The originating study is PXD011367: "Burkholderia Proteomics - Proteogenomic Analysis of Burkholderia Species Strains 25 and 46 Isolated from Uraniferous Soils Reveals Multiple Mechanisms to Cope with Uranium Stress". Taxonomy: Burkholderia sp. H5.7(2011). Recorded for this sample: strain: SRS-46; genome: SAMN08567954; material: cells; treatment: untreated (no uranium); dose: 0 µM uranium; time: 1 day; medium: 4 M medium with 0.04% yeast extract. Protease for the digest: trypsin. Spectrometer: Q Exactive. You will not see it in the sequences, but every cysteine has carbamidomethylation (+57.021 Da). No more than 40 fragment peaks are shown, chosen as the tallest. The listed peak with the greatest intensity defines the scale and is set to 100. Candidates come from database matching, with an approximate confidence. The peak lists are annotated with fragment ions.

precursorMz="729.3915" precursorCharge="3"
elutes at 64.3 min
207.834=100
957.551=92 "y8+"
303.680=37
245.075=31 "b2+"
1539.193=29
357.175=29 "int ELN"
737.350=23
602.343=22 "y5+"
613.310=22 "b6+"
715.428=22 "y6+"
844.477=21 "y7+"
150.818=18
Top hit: EDILAAVEGMTVLELNELVK
Probability correct: 90%
Modifications: none; Error: -1.1 ppm; Observed mass: 2185.153 Da; Order not fixed by the main ion series: E1-D2, I3-A6, V7-V12, N16-K20